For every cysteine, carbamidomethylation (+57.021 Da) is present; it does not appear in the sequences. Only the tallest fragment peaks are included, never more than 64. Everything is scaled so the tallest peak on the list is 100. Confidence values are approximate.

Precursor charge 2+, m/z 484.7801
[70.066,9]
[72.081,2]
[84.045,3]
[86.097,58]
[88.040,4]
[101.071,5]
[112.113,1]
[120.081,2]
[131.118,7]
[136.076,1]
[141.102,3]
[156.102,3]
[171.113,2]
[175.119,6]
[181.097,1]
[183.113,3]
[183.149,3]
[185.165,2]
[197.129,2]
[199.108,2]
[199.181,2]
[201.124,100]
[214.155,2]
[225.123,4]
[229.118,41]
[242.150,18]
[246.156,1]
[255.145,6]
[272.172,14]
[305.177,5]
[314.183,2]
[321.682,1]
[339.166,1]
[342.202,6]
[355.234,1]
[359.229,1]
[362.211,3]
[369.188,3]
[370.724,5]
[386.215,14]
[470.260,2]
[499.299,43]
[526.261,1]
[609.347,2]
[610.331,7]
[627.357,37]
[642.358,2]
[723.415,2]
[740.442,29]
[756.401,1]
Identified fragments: y1 +R 175.12, y2 +P 272.17, y3 +N 386.22, y4 +L 499.30, y5 +Q 627.36, y5^2 314.18, y6 +L 740.44, y6^2 370.72, b2 +DI 229.12, b3 +L 342.20, b4 +Q 470.26, y2-NH3 255.15, y3-NH3 369.19, y5-NH3 610.33, y6-NH3 723.42, y6-NH3^2 362.21, a1 88.04, a2 201.12, int. LQ-CO 214.16, int. LQ 242.15, int. ILQ 355.23, imm(P) 70.07, imm(Q-NH3) 84.05, imm(L/I) 86.10, imm(Q) 101.07
Candidate peptides:
1. DILQLNPR: 99%
Molecular formula: C42H73N13O13
Intensity explained: 88%
Bond coverage: 6 of 7
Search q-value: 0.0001
Source protein: Diflavin flavoprotein A 1 (dfa1, Q55393)
Species: Synechocystis sp.
Precursor neutral mass: 967.546 Da

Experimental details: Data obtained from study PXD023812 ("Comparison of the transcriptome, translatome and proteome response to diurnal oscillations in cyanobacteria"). Organism of origin: Synechocystis sp. PCC 6803 substr. GT-I. Recorded for this sample: strain: PCC 6803 substrain GT-I; material: cells; medium: BG-11; setting: turbidostat photobioreactor, artificial day-night light regime, 7% CO2. Proteins were subjected to digestion with trypsin. Acquisition: HCD on Q Exactive HF.